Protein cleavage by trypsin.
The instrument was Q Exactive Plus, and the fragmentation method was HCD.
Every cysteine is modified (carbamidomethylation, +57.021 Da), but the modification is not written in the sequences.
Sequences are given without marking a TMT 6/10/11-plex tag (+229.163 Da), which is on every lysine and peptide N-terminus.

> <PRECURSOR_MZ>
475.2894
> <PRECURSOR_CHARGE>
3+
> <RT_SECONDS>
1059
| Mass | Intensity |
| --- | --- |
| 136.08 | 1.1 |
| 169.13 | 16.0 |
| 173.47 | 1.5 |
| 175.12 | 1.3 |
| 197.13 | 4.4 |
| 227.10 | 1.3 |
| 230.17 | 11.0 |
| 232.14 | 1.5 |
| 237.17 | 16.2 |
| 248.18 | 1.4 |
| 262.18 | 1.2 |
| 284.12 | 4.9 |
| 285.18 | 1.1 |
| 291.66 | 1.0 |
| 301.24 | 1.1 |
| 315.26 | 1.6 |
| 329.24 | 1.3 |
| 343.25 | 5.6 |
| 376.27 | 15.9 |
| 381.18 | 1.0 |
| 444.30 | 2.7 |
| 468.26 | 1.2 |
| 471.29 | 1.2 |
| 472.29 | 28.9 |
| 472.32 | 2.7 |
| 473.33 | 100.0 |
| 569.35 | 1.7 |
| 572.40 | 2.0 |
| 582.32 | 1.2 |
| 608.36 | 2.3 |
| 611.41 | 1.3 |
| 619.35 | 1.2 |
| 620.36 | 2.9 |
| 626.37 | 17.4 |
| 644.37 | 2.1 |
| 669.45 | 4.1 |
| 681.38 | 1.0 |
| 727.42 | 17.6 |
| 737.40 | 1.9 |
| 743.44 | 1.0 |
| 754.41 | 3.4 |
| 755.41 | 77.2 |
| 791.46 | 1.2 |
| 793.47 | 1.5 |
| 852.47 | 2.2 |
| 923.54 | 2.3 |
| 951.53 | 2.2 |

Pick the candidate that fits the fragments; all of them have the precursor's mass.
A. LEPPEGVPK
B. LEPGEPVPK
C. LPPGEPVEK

B
Per candidate, the matched b and y ions number 9 for A, 12 for B and 2 for C.

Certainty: 99%
Interpreted peaks: 376.27 = y1; 473.33 = y2; 237.17 = y2++; 572.40 = y3; 669.45 = y4; 343.25 = b1; 472.29 = b2; 569.35 = b3; 626.37 = b4; 755.41 = b5; 852.47 = b6; 951.53 = b7; 608.36 = b4-H2O; 737.40 = b5-H2O; 315.26 = a1; 444.30 = a2; 727.42 = a5; 923.54 = a7; 169.13 = internal-PV-CO; 197.13 = internal-PV; 227.10 = internal-EP; 284.12 = internal-EPG; 381.18 = internal-PGEP; 230.17 = intact tag